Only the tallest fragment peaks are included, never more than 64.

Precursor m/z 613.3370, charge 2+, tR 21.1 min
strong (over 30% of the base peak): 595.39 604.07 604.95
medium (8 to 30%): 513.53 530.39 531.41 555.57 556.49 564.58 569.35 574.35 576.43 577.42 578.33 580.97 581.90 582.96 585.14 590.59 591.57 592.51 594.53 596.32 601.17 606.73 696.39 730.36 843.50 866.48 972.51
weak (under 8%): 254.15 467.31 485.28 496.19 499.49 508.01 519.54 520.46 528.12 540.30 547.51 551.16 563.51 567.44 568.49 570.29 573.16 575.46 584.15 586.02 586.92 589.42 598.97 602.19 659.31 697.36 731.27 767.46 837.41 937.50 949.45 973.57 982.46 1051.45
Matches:
  PRELAEAVAGGR, probability 0.99
Mods: none
Chemical formula: C51H88N18O17
Explained intensity: 31%
Cleavages seen: 9 of 11
Fragment annotation: 254.15 [b2] | 496.19 [b4] | 530.39 [y6] | 567.44 [b5] | 604.07 [precursor-18^2+] | 659.31 [y7] | 696.39 [b6] | 697.36 [b6 13C] | 730.36 [y8] | 731.27 [y8 13C] | 767.46 [b7] | 843.50 [y9] | 866.48 [b8] | 937.50 [b9] | 972.51 [y10] | 973.57 [y10 13C] | 1051.45 [b11]

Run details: Recorded for this sample: run type: standard; material: synthetic tryptic peptide pool. Acquired on Orbitrap Fusion ETD with CID. Fragment tolerance: 0.5 m/z. Material: synthetic peptides.